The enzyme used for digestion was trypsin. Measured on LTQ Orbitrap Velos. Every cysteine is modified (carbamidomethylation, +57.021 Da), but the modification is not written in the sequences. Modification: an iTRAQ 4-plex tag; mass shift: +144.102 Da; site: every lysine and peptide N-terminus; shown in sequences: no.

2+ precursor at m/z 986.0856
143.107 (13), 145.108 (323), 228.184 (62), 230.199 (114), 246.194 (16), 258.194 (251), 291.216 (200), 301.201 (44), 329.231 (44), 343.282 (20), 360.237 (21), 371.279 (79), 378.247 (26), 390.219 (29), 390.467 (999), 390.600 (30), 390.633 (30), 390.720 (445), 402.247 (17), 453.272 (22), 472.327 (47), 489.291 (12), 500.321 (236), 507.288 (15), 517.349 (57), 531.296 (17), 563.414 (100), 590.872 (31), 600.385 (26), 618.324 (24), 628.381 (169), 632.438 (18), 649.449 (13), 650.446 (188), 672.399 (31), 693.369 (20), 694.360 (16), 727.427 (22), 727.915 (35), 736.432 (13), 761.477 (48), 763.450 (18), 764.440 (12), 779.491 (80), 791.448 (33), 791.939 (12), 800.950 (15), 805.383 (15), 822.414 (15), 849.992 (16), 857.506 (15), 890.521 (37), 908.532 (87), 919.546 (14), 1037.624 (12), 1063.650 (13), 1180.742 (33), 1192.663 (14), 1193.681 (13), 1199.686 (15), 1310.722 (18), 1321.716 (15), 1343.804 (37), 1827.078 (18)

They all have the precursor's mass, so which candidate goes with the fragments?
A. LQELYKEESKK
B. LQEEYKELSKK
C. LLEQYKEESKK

Select C (LLEQYKEESKK). Number of matched b and y ions: 16 for A, 6 for B and 19 for C.

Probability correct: 0.99
Matched peaks: tag ion at 145.11, a(1) at 230.20, b(1) at 258.19, y(1) at 291.22, a(2) at 343.28, SK internal at 360.24, b(2) at 371.28, KE internal at 402.25, a(3) at 472.33, b(3) at 500.32, KEE internal at 531.30, y(2) at 563.41, y(6)^2 at 590.87, a(4) at 600.39, KEES internal at 618.32, b(4) at 628.38, y(3)-18 at 632.44, y(3) at 650.45, y(7)^2 at 672.40, EQYK internal at 693.37, YKEE internal at 694.36, y(8)-18^2 at 727.43, y(8)-17^2 at 727.92, y(8)^2 at 736.43, y(4)-18 at 761.48, a(5) at 763.45, y(4) at 779.49, b(5) at 791.45, y(9)-18^2 at 791.94, y(9)^2 at 800.95, y(10)^2 at 857.51, y(5)-18 at 890.52, y(5) at 908.53, b(6) at 1063.65, y(6) at 1180.74, b(8) at 1321.72, y(7) at 1343.80